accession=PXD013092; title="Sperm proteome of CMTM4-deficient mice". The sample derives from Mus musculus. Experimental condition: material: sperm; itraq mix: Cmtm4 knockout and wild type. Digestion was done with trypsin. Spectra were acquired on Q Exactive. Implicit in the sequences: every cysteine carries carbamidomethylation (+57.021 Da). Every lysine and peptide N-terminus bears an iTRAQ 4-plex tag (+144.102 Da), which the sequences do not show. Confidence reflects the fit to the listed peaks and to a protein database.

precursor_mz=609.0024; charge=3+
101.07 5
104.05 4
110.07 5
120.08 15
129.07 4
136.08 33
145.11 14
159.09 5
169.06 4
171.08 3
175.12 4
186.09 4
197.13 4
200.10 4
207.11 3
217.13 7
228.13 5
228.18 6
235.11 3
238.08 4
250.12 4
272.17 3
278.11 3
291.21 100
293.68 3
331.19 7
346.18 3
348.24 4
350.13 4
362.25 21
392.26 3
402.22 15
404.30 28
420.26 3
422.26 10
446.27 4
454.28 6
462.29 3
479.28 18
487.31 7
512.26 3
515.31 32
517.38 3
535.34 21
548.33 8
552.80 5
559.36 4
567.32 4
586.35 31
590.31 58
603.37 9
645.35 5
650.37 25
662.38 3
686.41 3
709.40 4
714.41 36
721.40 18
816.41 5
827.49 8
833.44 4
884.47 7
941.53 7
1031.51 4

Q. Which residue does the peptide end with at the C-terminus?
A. The residue is lysine (K).

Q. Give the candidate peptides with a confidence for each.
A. WAIAQLNYADMLK (prob. 0.99)

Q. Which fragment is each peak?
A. imm. Q 101.07 | imm. M 104.05 | imm. Y 136.08 | tag ion 145.11 | imm. W 159.09 | int AQ 200.10 | int YA-CO 207.11 | int LN 228.13 | int YA 235.11 | int NY-CO 250.12 | int NY 278.11 | y_1 291.21 | b_1 331.19 | int YAD 350.13 | b_2 402.22 | y_2 404.30 | a_3 487.31 | b_3 515.31 | y_3 535.34 | b_4 586.35 | y_4 650.37 | a_5 686.41 | b_5 714.41 | y_5 721.40 | b_6 827.49 | y_6 884.47 | b_7 941.53

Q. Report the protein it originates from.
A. Cytoplasmic dynein 1 heavy chain 1 (Dync1h1, Q9JHU4), residues 3393 to 3405.